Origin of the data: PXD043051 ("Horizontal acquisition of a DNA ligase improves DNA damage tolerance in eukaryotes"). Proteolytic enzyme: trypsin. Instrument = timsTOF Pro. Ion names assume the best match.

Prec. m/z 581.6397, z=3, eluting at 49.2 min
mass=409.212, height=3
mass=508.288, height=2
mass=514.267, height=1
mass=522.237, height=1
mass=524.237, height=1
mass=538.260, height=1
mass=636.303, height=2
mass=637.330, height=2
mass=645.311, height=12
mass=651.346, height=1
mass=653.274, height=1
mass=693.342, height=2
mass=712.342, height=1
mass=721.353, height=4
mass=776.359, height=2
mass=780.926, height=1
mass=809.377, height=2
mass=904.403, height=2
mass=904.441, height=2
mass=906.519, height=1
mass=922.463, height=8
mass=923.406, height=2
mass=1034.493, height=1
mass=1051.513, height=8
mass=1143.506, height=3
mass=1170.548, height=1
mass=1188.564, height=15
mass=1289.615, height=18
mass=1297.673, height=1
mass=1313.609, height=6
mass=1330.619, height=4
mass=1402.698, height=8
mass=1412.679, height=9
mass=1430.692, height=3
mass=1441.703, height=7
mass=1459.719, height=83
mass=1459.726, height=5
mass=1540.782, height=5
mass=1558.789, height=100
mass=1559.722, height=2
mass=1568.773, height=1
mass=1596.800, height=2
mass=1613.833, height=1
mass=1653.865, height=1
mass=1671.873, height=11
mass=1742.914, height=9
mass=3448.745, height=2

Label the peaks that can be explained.
y3 = 409.212, y4 = 524.237, y5 = 653.274, y6 = 809.377, y7 = 922.463, y8 = 1051.513, y9 = 1188.564, y10 = 1289.615, y10^2 = 645.311, y11 = 1402.698, y12 = 1459.719, y13 = 1558.789, y14 = 1671.873, b14 = 1596.800, y9-18 = 1170.548, y10-18^2 = 636.303, y11-17^2 = 693.342, y12-18 = 1441.703, y12-18^2 = 721.353, y13-18 = 1540.782, y14-18 = 1653.865, p = 1742.914, int(LRED) = 514.267

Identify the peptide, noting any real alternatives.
{"ALVGLTHELREDFDK": 0.99}

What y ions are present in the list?
y3, y4, y5, y6, y7, y8, y9, y10, y11, y12, y13 and y14.

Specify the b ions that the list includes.
b14.